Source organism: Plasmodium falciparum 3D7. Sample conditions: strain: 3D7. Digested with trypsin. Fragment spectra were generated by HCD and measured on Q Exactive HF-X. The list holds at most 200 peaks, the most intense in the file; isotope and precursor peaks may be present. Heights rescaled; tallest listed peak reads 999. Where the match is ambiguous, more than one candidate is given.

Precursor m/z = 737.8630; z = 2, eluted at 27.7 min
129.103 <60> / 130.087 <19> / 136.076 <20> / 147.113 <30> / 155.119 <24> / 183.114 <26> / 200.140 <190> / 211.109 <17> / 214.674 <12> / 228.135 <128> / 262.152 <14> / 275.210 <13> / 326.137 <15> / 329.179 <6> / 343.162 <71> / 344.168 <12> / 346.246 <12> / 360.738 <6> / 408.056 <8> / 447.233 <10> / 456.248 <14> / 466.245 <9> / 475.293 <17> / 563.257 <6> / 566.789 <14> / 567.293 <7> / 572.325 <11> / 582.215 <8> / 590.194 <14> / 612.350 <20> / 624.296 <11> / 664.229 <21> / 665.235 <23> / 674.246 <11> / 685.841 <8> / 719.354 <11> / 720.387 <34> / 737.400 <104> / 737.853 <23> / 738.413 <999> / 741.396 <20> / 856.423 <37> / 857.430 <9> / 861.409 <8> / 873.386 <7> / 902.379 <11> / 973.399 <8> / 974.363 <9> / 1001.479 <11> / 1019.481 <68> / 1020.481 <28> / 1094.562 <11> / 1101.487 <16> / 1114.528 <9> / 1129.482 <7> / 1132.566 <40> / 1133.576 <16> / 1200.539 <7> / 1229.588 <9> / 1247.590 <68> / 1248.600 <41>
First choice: NLDLYDEHEAKK [99%]
Mods: none | Chemical formula: C64H99N17O23 | Calculated monoisotopic mass: 1473.7100 Da | Mass error: +1.0 ppm | Matched intensity: 42% | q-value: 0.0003 | Protein: Plasmodium RESA N-terminal domain-containing protein (PF3D7_0401800, Q8I207) | Residues: 356-367 | Measured neutral mass: 1473.711 Da | Residues whose order the peaks leave open: N1-L2
Peak assignments: 129.103: y1-H2O, 130.087: y1-NH3, 136.076: immonium Y, 147.113: y1, 200.140: a2, 211.109: b2-NH3, 228.135: b2, 275.210: y2, 326.137: b3-NH3, 343.162: b3, 344.168: b3 isotope, 346.246: y3, 456.248: b4, 466.245: int HEAK, 475.293: y4, 566.789: y9++, 567.293: y9++ isotope, 612.350: y5, 624.296: y10++, 741.396: y6, 856.423: y7, 857.430: y7 isotope, 1001.479: y8-H2O, 1019.481: y8, 1020.481: y8 isotope, 1101.487: a9, 1129.482: b9, 1132.566: y9, 1133.576: y9 isotope, 1200.539: b10, 1229.588: y10-H2O, 1247.590: y10, 1248.600: y10 isotope